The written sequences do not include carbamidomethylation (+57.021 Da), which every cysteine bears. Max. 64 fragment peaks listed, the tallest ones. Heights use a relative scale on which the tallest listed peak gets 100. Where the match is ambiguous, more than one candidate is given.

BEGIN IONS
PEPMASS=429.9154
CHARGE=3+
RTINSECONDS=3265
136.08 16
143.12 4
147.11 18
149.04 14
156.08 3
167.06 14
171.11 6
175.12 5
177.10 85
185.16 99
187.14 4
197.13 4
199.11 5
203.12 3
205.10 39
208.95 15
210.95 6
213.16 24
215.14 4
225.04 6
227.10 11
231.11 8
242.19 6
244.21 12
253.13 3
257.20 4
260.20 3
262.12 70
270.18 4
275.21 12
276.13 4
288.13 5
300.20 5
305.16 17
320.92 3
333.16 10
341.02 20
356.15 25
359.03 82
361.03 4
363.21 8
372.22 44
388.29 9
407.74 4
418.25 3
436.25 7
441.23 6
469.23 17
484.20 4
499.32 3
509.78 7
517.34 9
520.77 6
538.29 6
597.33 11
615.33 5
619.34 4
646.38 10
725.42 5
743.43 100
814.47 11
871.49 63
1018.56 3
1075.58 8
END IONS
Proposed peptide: VLGFGAPEELKK, high
Modified residues: none
Precursor error: +0.7 ppm
Share of listed intensity explained: 71%
Bonds covered: 10 of 11
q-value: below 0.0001
From protein: Multidrug resistance protein, putative (EHI_100320, C4M0V2)
Location: 1536-1547
Organism: Entamoeba histolytica
Neutral mass: 1286.724 Da
Stretches of unproven order: V1-L2
Marked peaks: 147.11 y1, 275.21 y2, 388.29 y3, 517.34 y4, 646.38 y5, 743.43 y6, 372.22 y6(2+), 814.47 y7, 407.74 y7(2+), 871.49 y8, 436.25 y8(2+), 1018.56 y9, 509.78 y9(2+), 1075.58 y10, 538.29 y10(2+), 213.16 b2, 270.18 b3, 257.20 y2-18, 499.32 y4-18, 725.42 y6-18, 363.21 y6-18(2+), 185.16 a2, 242.19 a3, 143.12 LG-28 internal, 171.11 LG internal, 177.10 GF-28 internal, 199.11 PE-28 internal, 205.10 GF internal, 227.10 PE internal, 262.12 GFG internal, 276.13 FGA internal, 333.16 GFGA internal, 356.15 PEE internal, 469.23 PEEL internal

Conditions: The analysed material came from Entamoeba histolytica HM-1:IMSS. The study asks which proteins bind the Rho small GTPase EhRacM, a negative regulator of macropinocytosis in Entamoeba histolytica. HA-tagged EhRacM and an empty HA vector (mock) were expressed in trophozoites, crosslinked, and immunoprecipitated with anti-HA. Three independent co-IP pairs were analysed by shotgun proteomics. The digest was prepared with trypsin. Spectrometer: Orbitrap Fusion Lumos.